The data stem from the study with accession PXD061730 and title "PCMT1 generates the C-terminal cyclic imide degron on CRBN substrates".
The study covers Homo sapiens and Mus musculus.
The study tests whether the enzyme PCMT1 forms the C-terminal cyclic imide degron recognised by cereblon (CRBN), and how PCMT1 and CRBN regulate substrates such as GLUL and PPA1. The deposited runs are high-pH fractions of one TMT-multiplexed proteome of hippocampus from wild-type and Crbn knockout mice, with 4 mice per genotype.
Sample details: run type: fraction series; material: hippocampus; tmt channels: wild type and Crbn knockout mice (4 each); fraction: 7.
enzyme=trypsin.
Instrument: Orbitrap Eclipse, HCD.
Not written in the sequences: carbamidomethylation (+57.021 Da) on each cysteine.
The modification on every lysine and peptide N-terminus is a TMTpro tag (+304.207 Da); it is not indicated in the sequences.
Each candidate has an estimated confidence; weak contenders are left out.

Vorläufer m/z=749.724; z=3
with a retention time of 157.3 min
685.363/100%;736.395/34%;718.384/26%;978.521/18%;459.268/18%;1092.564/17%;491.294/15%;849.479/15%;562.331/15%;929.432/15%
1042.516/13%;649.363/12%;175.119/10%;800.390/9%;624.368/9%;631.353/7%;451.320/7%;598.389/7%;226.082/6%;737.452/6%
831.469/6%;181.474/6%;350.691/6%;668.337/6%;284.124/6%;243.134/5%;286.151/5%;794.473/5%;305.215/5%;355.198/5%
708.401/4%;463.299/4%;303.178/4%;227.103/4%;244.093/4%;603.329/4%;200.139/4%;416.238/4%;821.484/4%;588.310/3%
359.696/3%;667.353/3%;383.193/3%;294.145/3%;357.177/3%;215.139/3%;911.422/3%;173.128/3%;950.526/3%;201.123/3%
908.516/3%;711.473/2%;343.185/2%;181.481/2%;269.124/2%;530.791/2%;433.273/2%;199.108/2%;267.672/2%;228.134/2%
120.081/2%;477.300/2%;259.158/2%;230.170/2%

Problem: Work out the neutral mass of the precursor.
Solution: The value is 2246.150 Da, the product of (m/z − 1.00728) and 3.

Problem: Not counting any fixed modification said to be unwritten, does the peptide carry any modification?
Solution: No, none to report.

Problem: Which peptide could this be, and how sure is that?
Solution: WASSLENLLEDPEGVQR (0.99)

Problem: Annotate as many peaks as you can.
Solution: [(173.128, "int SL-CO"), (175.119, "y1"), (199.108, "int PE-CO"), (200.139, "int NL-CO"), (201.123, "int SL"), (215.139, "int LE-CO"), (226.082, "int EN-H2O"), (227.103, "int PE"), (228.134, "int NL"), (243.134, "int LE"), (244.093, "int EN"), (284.124, "int PEG"), (286.151, "y2-NH3"), (303.178, "y2"), (305.215, "intact tag"), (343.185, "y6++"), (357.177, "int LEN"), (383.193, "int PEGV"), (459.268, "y4"), (463.299, "a1"), (491.294, "b1"), (562.331, "b2"), (588.310, "y5"), (631.353, "b3-H2O"), (649.363, "b3"), (667.353, "y6-H2O"), (668.337, "y6-NH3"), (685.363, "y6"), (708.401, "a4"), (718.384, "b4-H2O"), (736.395, "b4"), (800.390, "y7"), (821.484, "a5"), (831.469, "b5-H2O"), (849.479, "b5"), (911.422, "y8-H2O"), (929.432, "y8"), (950.526, "a6"), (978.521, "b6"), (1042.516, "y9"), (1092.564, "b7")]